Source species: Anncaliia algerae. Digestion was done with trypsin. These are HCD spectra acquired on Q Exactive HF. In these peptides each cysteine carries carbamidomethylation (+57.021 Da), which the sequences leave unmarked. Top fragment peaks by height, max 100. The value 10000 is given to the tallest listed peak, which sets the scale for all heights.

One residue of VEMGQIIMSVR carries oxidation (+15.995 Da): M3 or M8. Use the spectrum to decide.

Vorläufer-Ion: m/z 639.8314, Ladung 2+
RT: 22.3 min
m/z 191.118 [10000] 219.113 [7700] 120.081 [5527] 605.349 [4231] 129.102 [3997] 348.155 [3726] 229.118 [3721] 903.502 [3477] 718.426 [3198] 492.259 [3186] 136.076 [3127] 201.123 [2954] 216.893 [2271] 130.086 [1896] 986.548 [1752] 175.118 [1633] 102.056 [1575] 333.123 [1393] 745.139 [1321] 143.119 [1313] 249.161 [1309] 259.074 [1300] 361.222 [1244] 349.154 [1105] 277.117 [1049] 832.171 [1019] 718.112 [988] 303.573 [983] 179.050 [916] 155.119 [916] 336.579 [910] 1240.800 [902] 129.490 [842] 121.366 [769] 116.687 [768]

A fit to y5 at 605.349, y6 at 718.426 and y8 at 903.502 is obtained with M3 and not with M8. M3 is the site: VEM(ox)GQIIMSVR.

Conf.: 99%
Fragment ions: 175.118 y1 | 361.222 y3 | 492.259 y4 | 605.349 y5 | 718.426 y6 | 903.502 y8 | 229.118 b2 | 986.548 y9-CH4SO | 201.123 a2 | 348.155 a3 | 333.123 int M(ox)GQ | 102.056 immonium E